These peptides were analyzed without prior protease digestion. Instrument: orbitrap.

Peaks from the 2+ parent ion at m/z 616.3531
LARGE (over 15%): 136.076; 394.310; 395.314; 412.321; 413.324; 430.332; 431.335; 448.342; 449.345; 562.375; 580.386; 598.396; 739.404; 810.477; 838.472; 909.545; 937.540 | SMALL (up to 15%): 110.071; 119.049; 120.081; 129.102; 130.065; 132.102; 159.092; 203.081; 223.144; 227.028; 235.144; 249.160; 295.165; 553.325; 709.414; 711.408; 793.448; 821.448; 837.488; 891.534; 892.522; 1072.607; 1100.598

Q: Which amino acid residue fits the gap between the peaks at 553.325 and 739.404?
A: Between the peaks lies a gap of 186.079, matching tryptophan (W), for which the residue mass is 186.079.

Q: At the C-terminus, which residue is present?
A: That is leucine or isoleucine (L/I).

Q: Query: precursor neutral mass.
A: 1230.692 Da; that is (m/z − 1.00728) times 2.

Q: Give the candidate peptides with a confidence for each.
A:
- RPWLWVVYI (confidence 99%)

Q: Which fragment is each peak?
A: 132.102 y1 | 136.076 immonium Y | 159.092 immonium W | 295.165 y2 | 553.325 b4 | 711.408 a5 | 739.404 b5 | 810.477 a6 | 821.448 b6-17 | 838.472 b6 | 909.545 a7 | 937.540 b7 | 1072.607 a8 | 1100.598 b8